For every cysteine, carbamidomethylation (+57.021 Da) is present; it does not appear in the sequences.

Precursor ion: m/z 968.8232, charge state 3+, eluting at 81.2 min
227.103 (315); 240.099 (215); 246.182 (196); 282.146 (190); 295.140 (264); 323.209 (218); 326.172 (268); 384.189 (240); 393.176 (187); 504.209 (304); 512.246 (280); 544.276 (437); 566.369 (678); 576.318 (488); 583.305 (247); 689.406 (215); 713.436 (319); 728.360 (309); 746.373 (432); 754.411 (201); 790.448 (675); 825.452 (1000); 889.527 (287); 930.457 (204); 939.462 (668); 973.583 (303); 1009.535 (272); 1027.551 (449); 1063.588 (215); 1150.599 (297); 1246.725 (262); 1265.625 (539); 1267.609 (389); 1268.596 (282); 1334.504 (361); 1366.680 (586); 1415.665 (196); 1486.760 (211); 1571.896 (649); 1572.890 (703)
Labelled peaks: {"y7": 790.448, "y18(2+)": 939.462, "y12": 1366.680, "y11": 1265.625, "y5": 576.318, "b10": 1027.551, "int PPSVY": 544.276, "b7": 746.373, "b7-H2O": 728.360, "y8": 889.527, "int PGSAAQ": 512.246, "b10-H2O": 1009.535, "b6": 583.305, "int PGSAA": 384.189, "y6": 689.406, "y18-H2O(2+)": 930.457, "y2": 246.182, "b3-H2O": 282.146}
Best candidate: TTPPSVYPLAPGSAAQTNS[+27.9949]M[+15.9949]VTLGCLVK (0.40); alternatively something unlisted (0.60)
Measured neutral mass: 2903.448 Da

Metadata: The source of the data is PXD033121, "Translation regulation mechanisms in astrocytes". The sample was taken from Mus musculus. Digestion enzyme: trypsin. Precursors were fragmented using HCD; instrument: Q Exactive HF.